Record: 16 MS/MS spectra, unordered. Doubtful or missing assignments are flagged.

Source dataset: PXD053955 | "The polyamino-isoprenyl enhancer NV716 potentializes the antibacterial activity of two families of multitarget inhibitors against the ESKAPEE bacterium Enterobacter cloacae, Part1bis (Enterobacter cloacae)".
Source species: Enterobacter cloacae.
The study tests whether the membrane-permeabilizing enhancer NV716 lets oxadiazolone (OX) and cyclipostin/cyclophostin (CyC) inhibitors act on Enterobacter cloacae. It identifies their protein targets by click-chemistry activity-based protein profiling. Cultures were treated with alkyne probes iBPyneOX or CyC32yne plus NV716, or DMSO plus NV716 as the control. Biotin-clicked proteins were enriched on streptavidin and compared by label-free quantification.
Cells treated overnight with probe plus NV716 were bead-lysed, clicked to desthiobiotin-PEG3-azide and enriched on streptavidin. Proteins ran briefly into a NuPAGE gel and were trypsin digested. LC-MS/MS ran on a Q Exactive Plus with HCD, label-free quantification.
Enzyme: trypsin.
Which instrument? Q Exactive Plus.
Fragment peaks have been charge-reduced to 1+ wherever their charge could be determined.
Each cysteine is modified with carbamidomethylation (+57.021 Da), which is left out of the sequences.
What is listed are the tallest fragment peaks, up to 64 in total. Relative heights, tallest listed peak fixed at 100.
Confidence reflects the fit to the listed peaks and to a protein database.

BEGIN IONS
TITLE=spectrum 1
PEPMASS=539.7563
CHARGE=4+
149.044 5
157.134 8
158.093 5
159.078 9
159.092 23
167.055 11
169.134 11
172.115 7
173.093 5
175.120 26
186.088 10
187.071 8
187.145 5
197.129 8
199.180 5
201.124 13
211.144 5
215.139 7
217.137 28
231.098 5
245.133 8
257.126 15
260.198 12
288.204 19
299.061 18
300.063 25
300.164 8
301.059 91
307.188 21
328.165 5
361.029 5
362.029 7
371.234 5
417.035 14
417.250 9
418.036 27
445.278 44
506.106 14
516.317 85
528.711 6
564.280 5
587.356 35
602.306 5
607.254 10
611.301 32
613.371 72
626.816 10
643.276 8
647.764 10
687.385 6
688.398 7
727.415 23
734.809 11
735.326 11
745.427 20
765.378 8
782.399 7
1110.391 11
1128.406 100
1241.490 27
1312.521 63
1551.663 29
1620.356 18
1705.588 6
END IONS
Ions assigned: y2+ +IK (260.198); y4+ +GQ (445.278); y5+ +A (516.317); y6+ +A (587.356); y7+ +T (688.398); y8+ +G (745.427); y13++ (626.816); b11+ (1128.406); b12+ +L (1241.490); b13+ +A (1312.521); y3-NH3+ (371.234); y8-H2O+ (727.415); b11-H2O+ (1110.391); b16-H2O+ (1551.663); internal GQ-CO (158.093); internal GT (159.078); internal AT (173.093); internal GQ (186.088); internal GE (187.071); internal TI-CO (187.145); internal TI-H2O (197.129); internal TI (215.139); internal ET (231.098); internal AGQ (257.126); internal AAGQ (328.165)
Best match: SGETEDATIADLAVGTAAGQIK, carrying a calcium ion in place of two protons (+37.947 Da) at an undetermined site
Estimated confidence: uncertain

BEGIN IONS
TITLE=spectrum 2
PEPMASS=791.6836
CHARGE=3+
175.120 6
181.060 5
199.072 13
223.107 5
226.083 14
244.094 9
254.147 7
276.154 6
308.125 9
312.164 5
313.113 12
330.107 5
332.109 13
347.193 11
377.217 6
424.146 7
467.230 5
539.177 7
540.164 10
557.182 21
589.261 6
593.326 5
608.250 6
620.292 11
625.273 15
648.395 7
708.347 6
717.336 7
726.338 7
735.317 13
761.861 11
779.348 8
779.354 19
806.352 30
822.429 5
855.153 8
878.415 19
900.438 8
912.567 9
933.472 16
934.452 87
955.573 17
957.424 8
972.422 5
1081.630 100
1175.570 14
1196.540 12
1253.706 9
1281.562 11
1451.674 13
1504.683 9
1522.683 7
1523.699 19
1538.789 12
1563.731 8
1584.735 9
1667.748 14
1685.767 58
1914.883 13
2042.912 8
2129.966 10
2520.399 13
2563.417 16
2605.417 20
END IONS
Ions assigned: y2+ +EK (276.154); y3+ +A (347.193); y6+ +SAD (620.292); y7+ +D (735.317); y8+ +A (806.352); y9+ +K (934.452); y11+ +EW[+31.9898] (1281.562); y13+ +GI (1451.674); y13++ (726.338); y14+ +A (1522.683); y14++ (761.861); y15+ +Y (1685.767); y18+ +EDI (2042.912); y19+ +S (2129.966); b2+ +EN (244.094); y13-H2O++ (717.336); y14-H2O+ (1504.683); y15-H2O+ (1667.748); b2-H2O+ (226.083); b3-H2O+ (313.113); b5-H2O+ (557.182); internal SED (332.109)
Best match: ENSEDIYAGIEW[+31.9898]KADSADAEK
Estimated confidence: probable
Modified residues: dioxidation on W12; Error: -0.1 ppm

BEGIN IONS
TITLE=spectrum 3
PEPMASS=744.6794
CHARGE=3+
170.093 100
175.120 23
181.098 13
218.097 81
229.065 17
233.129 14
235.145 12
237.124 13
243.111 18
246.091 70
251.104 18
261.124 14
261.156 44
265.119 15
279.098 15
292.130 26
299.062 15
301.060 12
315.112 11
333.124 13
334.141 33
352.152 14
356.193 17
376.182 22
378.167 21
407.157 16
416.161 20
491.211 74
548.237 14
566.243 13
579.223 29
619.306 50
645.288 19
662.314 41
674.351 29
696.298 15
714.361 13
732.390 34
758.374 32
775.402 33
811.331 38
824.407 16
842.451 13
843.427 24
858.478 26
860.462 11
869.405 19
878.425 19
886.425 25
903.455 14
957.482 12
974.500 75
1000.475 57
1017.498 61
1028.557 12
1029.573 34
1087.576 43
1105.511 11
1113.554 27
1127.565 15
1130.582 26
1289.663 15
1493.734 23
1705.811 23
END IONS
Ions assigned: y2+ +NK (261.156); y3+ +D (376.182); y4+ +D (491.211); y5+ +K[+43.0058] (662.314); y6+ +L (775.402); y7+ +Q (903.455); y8+ +N (1017.498); y9+ +I (1130.582); b2+ +NM (246.091); b3+ +S (333.124); b6+ +TYV (696.298); b7+ +D (811.331); y5-NH3+ (645.288); y6-NH3+ (758.374); y7-NH3+ (886.425); y8-NH3+ (1000.475); y9-NH3+ (1113.554); b2-NH3+ (229.065); b3-H2O+ (315.112); b4-H2O+ (416.161); b5-H2O+ (579.223); a2+ (218.097); internal TY-CO (237.124); internal NQ (243.111); internal DY-CO (251.104); internal TY (265.119); internal DY (279.098); internal YQ (292.130); internal STY-H2O (334.141); internal STY (352.152); internal QIN (356.193); internal YVD (378.167); internal DYQ (407.157)
Best match: NMSTYVDYQINQLK[+43.0058]DDNK
Estimated confidence: probable
Modified residues: carbamylation on K14; Error: -0.0 ppm

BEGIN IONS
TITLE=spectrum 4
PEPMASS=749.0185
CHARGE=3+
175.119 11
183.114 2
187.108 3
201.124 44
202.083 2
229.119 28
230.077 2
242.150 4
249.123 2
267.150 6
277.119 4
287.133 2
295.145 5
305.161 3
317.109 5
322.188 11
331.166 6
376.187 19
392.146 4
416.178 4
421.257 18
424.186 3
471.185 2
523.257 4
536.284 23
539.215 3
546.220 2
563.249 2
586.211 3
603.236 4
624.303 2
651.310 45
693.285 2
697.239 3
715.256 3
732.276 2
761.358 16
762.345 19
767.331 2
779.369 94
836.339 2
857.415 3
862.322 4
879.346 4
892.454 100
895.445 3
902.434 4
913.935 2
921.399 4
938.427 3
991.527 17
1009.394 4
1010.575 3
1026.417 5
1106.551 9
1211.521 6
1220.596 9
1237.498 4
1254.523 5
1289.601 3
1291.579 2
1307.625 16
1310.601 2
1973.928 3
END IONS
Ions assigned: nothing assigned
Best match: unassigned

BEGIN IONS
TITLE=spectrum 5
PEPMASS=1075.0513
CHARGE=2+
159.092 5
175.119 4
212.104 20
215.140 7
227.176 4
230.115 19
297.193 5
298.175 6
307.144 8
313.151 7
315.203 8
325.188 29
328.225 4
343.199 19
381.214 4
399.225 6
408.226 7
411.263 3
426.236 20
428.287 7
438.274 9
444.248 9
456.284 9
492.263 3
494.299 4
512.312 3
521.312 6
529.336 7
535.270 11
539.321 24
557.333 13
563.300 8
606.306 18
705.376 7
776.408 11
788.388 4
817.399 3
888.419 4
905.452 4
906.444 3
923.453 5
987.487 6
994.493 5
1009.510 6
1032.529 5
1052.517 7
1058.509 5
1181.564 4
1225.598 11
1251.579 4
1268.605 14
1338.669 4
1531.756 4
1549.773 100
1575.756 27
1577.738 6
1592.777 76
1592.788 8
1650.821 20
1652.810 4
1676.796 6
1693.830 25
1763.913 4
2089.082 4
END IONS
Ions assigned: y2+ +CK (307.144); y4+ +GK[+43.0058] (535.270); y5+ +A (606.306); y6+ +V (705.376); y7+ +A (776.408); y8+ +E (905.452); y9+ +F (1052.517); y10+ +E (1181.564); y11+ +S (1268.605); y14+ +PNL (1592.777); y15+ +T (1693.830); b3+ +GAT (230.115); b4+ +L (343.199); b5+ +L (456.284); b6+ +T (557.333); y8-NH3+ (888.419); y11-NH3+ (1251.579); y14-NH3+ (1575.756); y14-NH3++ (788.388); y15-NH3+ (1676.796); b3-H2O+ (212.104); b4-H2O+ (325.188); b5-H2O+ (438.274); b6-H2O+ (539.321); a4+ (315.203); a5+ (428.287); a6+ (529.336); internal TL (215.140); internal LL (227.176); internal TPN (313.151); internal TLL (328.225); internal LTPN (426.236)
Best match: GATLLTPNLSEFEAVAGK[+43.0058]CK
Estimated confidence: probable
Modified residues: carbamylation on K18; Error: -0.2 ppm

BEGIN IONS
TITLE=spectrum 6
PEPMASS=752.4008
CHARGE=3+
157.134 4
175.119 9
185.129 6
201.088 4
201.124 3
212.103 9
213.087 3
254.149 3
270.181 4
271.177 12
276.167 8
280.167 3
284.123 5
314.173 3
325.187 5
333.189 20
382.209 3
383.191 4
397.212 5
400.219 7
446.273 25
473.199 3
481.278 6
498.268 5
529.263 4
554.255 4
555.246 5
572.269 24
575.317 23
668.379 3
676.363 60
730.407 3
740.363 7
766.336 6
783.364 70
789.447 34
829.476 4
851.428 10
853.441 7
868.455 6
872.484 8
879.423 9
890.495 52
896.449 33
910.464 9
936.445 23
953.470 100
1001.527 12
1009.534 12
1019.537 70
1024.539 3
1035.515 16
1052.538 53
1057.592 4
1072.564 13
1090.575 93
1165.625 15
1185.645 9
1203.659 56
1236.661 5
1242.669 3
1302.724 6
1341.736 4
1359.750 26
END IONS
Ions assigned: y1+ +R (175.119); y2+ +T (276.167); y3+ +G (333.189); y4+ +L (446.273); y5+ +E (575.317); y6+ +T (676.363); y7+ +L (789.447); y8+ +T (890.495); y9+ +E (1019.537); y10+ +A (1090.575); y11+ +I (1203.659); y12+ +V (1302.724); y13+ +G (1359.750); b2+ +[+43.0058]-VK (271.177); b3+ +E (400.219); b5+ +GD (572.269); b7+ +PN (783.364); b8+ +I (896.449); b9+ +G (953.470); b10+ +V (1052.538); b11+ +I (1165.625); b12+ +A (1236.661); y8-H2O+ (872.484); y9-H2O+ (1001.527); y10-H2O+ (1072.564); y11-H2O+ (1185.645); y13-H2O+ (1341.736); b2-NH3+ (254.149); b3-H2O+ (382.209); b3-NH3+ (383.191); b5-H2O+ (554.255); b5-NH3+ (555.246); b7-NH3+ (766.336); b8-NH3+ (879.423); b9-NH3+ (936.445); b10-NH3+ (1035.515); a8+ (868.455); a10+ (1024.539); internal IA-CO (157.134); internal IA (185.129); internal AE (201.088); internal PN (212.103); internal DP (213.087); internal IGV (270.181); internal IAE (314.173); internal PNI (325.187); internal PNIGV (481.278)
Best match: [+43.0058]-VKEGDPNIGVIAETLTELGTR
Estimated confidence: probable
Modified residues: carbamylation on the N-terminus; Error: +0.0 ppm

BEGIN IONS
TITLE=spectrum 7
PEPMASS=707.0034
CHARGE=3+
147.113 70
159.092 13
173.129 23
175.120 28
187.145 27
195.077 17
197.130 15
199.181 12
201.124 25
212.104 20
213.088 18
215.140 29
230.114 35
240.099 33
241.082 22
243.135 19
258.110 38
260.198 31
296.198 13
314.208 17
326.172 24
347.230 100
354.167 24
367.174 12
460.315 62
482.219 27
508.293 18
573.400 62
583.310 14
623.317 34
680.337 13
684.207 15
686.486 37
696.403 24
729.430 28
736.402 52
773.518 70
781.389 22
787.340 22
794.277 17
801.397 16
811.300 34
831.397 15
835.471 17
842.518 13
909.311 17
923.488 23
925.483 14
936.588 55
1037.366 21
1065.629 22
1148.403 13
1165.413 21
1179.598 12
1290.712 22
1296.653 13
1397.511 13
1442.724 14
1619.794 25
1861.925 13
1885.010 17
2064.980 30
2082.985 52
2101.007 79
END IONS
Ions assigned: y1+ +K (147.113); y2+ +I (260.198); y3+ +S (347.230); y4+ +L (460.315); y5+ +L (573.400); y6+ +L (686.486); y7+ +S (773.518); y8+ +Y (936.588); y13+ (1619.794); y15+ +IE (1861.925); b2+ +QE (258.110); y12-NH3+ (1442.724); b2-H2O+ (240.099); b2-NH3+ (241.082); b3-NH3+ (354.167); b9-H2O+ (1165.413); a2+ (230.114); internal SL-CO (173.129); internal SL (201.124); internal EI-CO (215.140); internal EI (243.135); internal SLL-H2O (296.198); internal SLL (314.208)
Best match: QEIECQNQEYSLLLSIK plus an aluminium ion in place of three protons (+23.958 Da), site not determined
Estimated confidence: probable
Taxon: Homo sapiens

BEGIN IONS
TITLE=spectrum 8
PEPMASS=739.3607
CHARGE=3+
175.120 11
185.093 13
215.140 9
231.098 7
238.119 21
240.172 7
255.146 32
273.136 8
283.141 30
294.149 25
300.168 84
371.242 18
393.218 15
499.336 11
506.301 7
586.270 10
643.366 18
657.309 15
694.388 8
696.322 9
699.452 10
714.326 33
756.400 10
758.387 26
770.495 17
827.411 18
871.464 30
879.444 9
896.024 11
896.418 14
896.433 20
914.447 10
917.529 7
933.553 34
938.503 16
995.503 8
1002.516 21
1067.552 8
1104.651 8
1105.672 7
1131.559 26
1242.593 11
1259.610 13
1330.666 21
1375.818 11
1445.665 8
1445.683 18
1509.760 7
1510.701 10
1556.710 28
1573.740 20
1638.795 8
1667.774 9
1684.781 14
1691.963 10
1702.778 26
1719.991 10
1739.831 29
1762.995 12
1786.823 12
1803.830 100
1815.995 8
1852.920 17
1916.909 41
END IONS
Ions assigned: y2+ +M[+15.9949]K (294.149); y3+ +V (393.218); y4+ +L (506.301); y5+ +H (643.366); y6+ +D (758.387); y7+ +I (871.464); y8+ +M (1002.516); y9+ +E (1131.559); y10+ +Q (1259.610); y11+ +A (1330.666); y12+ +D (1445.683); y14+ +EQ (1702.778); y15+ +T (1803.830); y16+ +I (1916.909); b3+ +AGK[+43.0058] (300.168); b14+ (1573.740); y6-CH4SO+ (694.388); y9-CH4SO+ (1067.552); y10-NH3+ (1242.593); y11-NH3++ (657.309); y14-CH4SO+ (1638.795); y14-H2O+ (1684.781); y15-CH4SO+ (1739.831); y15-NH3+ (1786.823); y16-CH4SO+ (1852.920); b3-NH3+ (283.141); b14-NH3+ (1556.710); internal IT (215.140); internal TE (231.098)
Best match: AGK[+43.0058]ITEQDAQEMIDHLVM[+15.9949]K
Estimated confidence: probable
Modified residues: carbamylation on K3 and oxidation on M18; Error: -0.5 ppm

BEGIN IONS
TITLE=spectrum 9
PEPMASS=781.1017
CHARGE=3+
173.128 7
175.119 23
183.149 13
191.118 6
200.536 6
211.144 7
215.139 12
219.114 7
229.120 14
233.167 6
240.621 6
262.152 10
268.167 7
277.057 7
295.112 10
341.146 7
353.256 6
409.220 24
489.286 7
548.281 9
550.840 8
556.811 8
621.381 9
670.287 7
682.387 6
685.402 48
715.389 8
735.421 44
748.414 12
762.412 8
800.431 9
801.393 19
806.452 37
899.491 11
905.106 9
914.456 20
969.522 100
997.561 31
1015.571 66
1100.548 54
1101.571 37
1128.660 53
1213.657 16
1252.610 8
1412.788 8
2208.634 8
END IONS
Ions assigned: y1+ +R (175.119); y2+ +S (262.152); y3+ +F (409.220); y5+ +LV (621.381); y6+ +N (735.421); y7+ +A (806.452); y8+ +Y (969.522); y9+ +M (1100.548); y10+ +L (1213.657); b3++ +QK[+43.0058]H (219.114); b6+ +PTI (748.414); b9+ +PIG (1015.571); b10+ +L (1128.660); b9-H2O+ (997.561); internal IP-CO (183.149); internal IP (211.144); internal TI (215.139); internal PIG (268.167); internal MY (295.112)
Best match: QK[+43.0058]HPTIPIGLLMYANLVFSR
Estimated confidence: favoured
Alternatives: [+43.0058]-QKHPTIPIGLLMYANLVFSR, outside chance
The fragments leave the site open.
Taxon: Enterobacter cloacae

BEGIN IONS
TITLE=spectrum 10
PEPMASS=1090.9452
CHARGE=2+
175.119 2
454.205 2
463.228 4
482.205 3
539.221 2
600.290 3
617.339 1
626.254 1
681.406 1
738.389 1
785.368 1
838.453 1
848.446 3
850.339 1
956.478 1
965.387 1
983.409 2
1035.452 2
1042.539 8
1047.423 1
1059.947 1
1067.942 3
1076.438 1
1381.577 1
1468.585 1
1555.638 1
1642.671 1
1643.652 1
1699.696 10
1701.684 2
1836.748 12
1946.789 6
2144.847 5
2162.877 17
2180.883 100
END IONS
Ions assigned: y1+ +R (175.119); y5+ (463.228); y6+ +H (600.290); y8+ +GQ (785.368); y10+ +SY (1035.452); y14+ (1381.577); y15+ +S (1468.585); y16+ +S (1555.638); y17+ +S (1642.671); y18+ +G (1699.696); y18++ (850.339); y19+ +H (1836.748); y21++ +EQ (1047.423); b4+ (482.205); b5+ +G (539.221); b6+ +S (626.254); y20-H2O+ (1946.789); a4+ (454.205); precursor+ (2180.883)
Best match: SEQHGSSSGSS[+27.9949]SSYGQHGSGSR
Estimated confidence: outside chance
Alternatives: SEQHGSSSGSSS[+27.9949]SYGQHGSGSR, outside chance; SEQHGSSSGS[+27.9949]SSSYGQHGSGSR, outside chance
The fragments leave the site open.
Taxon: Homo sapiens

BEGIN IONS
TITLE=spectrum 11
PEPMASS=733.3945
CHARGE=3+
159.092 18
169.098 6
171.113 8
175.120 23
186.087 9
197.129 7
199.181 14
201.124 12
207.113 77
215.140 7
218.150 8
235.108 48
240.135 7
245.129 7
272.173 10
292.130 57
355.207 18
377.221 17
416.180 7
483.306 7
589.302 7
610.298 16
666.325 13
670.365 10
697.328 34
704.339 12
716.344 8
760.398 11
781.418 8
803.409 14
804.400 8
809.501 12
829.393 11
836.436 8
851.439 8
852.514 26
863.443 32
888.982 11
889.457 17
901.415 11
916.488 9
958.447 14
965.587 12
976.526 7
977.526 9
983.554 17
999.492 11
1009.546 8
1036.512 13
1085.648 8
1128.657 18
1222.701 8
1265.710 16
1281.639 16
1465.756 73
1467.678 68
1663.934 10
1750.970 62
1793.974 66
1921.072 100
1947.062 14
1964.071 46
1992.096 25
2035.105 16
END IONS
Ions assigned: y2+ +AK (218.150); y3+ +H (355.207); y8+ (852.514); y9+ +I (965.587); y9++ (483.306); y10+ +Y (1128.657); y11+ +H (1265.710); y16+ (1793.974); y18+ +GL (1964.071); y19+ +A (2035.105); b2+ +YA (235.108); b3+ +G (292.130); y2-NH3+ (201.124); y16-NH3++ (888.982); y18-NH3+ (1947.062); y19-NH3++ (1009.546); a2+ (207.113); internal SEQA (416.180)
Best match: YAGLSEQALHYIGGVIK[+43.0058]HAK
Estimated confidence: outside chance

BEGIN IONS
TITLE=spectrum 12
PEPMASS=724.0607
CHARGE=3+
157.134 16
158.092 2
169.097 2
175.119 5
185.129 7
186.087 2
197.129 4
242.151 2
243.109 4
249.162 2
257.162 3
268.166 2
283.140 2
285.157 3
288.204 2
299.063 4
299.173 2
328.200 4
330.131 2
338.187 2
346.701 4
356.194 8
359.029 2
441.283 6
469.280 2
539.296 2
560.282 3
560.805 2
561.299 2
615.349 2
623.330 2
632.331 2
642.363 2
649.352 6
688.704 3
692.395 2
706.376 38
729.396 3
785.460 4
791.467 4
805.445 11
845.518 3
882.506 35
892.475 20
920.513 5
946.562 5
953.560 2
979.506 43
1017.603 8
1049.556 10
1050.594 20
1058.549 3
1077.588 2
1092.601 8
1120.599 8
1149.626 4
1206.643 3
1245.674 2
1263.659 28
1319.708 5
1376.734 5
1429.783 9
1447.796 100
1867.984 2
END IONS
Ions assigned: y1+ +R (175.119); y2+ +L (288.204); y5+ +TPE (615.349); y7+ +GI (785.460); y8+ +P (882.506); y9+ +A (953.560); y10+ +P (1050.594); b5+ (692.395); b5++ (346.701); b6+ +V (791.467); b7+ +E (920.513); b8+ +E (1049.556); b9+ +A (1120.599); b9++ (560.805); y1-NH3+ (158.092); y5-H2O++ (299.173); b5-NH3++ (338.187); a9+ (1092.601); internal PGI (268.166); internal EEA (330.131)
Best match: RHQK[+43.0058]VVEEAPAPGITPELR
Estimated confidence: favoured

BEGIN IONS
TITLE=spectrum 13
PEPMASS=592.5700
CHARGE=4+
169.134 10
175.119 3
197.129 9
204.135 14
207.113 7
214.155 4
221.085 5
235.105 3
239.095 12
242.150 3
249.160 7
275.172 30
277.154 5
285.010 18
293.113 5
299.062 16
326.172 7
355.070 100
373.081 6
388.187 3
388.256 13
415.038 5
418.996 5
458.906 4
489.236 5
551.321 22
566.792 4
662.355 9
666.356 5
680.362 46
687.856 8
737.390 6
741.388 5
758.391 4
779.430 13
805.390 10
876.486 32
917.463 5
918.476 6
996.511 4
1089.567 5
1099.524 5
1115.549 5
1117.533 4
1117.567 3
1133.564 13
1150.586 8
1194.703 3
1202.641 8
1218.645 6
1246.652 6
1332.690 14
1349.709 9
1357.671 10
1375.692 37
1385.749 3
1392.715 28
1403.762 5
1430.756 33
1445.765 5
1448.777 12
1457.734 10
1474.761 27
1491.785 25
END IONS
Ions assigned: y2+ +GK (204.135); y3+ +A (275.172); y4+ +I (388.256); y5+ +Y (551.321); y6+ +E (680.362); y7+ +V (779.430); y8+ +P (876.486); y17+++ (666.356); b2+ +QL (242.150); b9+ (1150.586); b11+ +IE (1392.715); b12+ +V (1491.785); y6-H2O+ (662.355); b8-NH3+ (996.511); b9-NH3+ (1133.564); b9-H2O++ (566.792); b10-NH3+ (1246.652); b11-NH3+ (1375.692); b11-H2O++ (687.856); b12-NH3+ (1474.761); b12-H2O++ (737.390); a2+ (214.155); internal VP-CO (169.134); internal VP (197.129); internal YI-CO (249.160); internal YI (277.154); internal EY (293.113); internal EVP (326.172); internal PVEY (489.236)
Best match: QLEKDDIK[+43.0058]HIEVPVEYIAGK
Estimated confidence: uncertain
Alternatives: QLEK[+43.0058]DDIKHIEVPVEYIAGK, outside chance
The fragments leave the site open.

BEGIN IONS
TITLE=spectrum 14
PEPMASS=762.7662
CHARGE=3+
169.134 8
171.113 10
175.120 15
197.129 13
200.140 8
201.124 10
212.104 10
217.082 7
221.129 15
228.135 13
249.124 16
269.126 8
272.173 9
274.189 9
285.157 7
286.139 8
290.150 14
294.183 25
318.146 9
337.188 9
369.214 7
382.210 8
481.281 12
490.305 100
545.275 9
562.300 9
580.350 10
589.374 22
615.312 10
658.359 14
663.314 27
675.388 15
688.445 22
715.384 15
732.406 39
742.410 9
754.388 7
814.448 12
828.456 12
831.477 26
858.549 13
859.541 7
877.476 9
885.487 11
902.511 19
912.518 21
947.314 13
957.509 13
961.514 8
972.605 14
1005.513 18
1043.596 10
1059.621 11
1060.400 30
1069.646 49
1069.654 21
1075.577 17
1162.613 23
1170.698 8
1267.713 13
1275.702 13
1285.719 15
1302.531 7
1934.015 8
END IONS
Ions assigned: y2+ +FK (294.183); y3++ +V (197.129); y4+ +P (490.305); y5+ +V (589.374); y6+ +V (688.445); y8+ +GL (858.549); y9+ +N (972.605); y10+ +P (1069.646); y11+ +T (1170.698); y12+ +D (1285.719); b4+ (562.300); b5+ +I (675.388); b6+ +G (732.406); b7+ +V (831.477); b8+ +A (902.511); y12-H2O+ (1267.713); b2-NH3+ (318.146); b4-NH3+ (545.275); b5-NH3+ (658.359); b6-NH3+ (715.384); b7-NH3+ (814.448); b8-NH3+ (885.487); internal IG (171.113); internal IN-CO (200.140); internal PN (212.104); internal DT (217.082); internal IN (228.135); internal PNG (269.126); internal NIG (285.157); internal AVD (286.139); internal PNGL (382.210); internal PNGLV (481.281); internal PNGLVV (580.350)
Best match: [+43.0058]-KYINIGVAVDTPNGLVVPVFK
Estimated confidence: favoured
Alternatives: K[+43.0058]YINIGVAVDTPNGLVVPVFK, outside chance
The fragments leave the site open.

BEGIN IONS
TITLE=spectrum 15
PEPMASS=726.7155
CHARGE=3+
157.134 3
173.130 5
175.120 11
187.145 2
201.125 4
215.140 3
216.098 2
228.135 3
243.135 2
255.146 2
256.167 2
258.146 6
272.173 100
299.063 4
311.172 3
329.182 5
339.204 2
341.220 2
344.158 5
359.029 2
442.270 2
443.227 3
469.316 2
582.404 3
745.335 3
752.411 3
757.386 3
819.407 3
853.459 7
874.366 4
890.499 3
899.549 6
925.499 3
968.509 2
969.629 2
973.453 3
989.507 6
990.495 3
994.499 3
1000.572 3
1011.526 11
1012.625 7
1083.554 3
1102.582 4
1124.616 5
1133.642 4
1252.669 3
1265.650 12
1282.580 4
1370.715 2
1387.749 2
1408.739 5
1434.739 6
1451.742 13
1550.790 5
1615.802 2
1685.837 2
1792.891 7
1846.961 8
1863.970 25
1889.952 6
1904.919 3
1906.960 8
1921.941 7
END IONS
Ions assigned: y1+ +R (175.120); y2+ +P (272.173); y6+ (745.335); y7+ +E (874.366); y8+ +V (973.453); b4+ (469.316); b5+ +L (582.404); b16+ (1906.960); y2-NH3+ (255.146); b3-NH3+ (339.204); b16-NH3+ (1889.952); internal LNL (341.220)
Best match: KLNLLVTDK[+43.0058]HVEGWDDPR
Estimated confidence: outside chance

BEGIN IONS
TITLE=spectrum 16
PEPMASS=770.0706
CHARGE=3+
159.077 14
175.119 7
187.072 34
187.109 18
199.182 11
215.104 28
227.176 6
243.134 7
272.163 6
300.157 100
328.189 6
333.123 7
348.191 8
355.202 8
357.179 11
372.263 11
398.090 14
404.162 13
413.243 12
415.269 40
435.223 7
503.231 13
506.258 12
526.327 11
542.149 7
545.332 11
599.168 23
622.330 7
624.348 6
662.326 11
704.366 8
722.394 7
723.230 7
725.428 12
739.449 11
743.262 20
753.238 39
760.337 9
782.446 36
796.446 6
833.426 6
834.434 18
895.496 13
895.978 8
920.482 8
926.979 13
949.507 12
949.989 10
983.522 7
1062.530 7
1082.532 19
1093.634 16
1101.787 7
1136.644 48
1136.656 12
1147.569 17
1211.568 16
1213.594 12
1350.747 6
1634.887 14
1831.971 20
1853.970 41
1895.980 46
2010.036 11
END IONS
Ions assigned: y3+ +PK[+43.0058]K (415.269); y4++ +Q (272.163); y7+ +PAA (782.446); y10+ +PEK (1136.644); y15+ (1634.887); y18+ +GGM[+15.9949] (1895.980); b2+ +GE (187.072); b3+ +I (300.157); b4+ +L (413.243); y11-NH3++ (624.348); y18-CH4SO+ (1831.971); a2+ (159.077); internal GGM[+15.9949]A (333.123); internal PEK (355.202); internal VEQ (357.179)
Best match: GEILGGM[+15.9949]AAVEQPEKPAAQPK[+43.0058]K
Estimated confidence: outside chance